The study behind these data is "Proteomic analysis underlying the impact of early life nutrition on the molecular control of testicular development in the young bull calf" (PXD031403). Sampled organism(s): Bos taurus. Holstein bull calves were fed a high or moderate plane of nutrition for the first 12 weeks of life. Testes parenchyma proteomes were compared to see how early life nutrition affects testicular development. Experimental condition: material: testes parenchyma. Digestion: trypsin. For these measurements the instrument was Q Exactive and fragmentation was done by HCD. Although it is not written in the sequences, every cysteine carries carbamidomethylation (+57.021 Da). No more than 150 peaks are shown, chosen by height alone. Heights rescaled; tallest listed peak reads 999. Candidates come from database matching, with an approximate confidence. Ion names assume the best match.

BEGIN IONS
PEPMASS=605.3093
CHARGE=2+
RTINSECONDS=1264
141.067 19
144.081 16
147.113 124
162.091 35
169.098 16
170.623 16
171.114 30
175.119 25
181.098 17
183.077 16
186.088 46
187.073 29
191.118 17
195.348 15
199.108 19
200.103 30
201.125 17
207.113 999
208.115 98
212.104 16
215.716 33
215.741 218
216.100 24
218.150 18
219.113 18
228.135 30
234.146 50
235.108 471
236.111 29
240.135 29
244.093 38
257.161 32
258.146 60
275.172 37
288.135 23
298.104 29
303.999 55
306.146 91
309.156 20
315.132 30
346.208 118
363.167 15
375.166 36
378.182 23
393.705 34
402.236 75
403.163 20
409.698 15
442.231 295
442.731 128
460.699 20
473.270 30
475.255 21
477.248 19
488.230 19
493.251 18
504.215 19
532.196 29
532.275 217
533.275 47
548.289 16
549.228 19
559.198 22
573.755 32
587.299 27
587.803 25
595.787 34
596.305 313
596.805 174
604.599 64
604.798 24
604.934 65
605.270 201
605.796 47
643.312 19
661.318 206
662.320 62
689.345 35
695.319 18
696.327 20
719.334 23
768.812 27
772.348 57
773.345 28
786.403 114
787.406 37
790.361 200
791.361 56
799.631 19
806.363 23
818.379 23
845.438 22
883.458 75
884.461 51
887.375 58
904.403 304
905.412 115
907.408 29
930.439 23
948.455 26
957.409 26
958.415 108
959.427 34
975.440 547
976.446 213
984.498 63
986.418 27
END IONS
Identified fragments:
m/z 147.11: y1 +K
m/z 234.15: y2 +S
m/z 402.24: y4 +PA
m/z 473.27: y5 +A
m/z 689.35: y7 +SE
m/z 786.40: y8 +P
m/z 393.71: y8²⁺
m/z 883.46: y9 +P
m/z 442.23: y9²⁺
m/z 984.50: y10 +T
m/z 532.28: y11-H2O²⁺
m/z 309.16: b3-H2O
m/z 719.33: b7-H2O
m/z 596.31: parent-H2O²⁺
m/z 240.14: internal APA
m/z 442.73: y9²⁺+i
m/z 596.81: parent-H2O²⁺+i
m/z 787.41: y8+i
m/z 884.46: y9+i
Candidate: QPTPPSEAPASK
Confidence: firm
Chemical formula: C52H84N14O19
Theoretical neutral mass: 1208.6037 Da
Mass error: +0.3 ppm
Matched intensity: 24%
Bond coverage: 8 of 11
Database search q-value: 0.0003
Measured neutral mass: 1208.604 Da
Probably mixed in: SFANEEGEAQK, charge 2, m/z 605.27; its peaks: b2 235.11, y2 275.17, b3 306.15, y3 346.21, y4 475.26, b5 549.23, y6 661.32, y7 790.36, y8 904.40, y9 975.44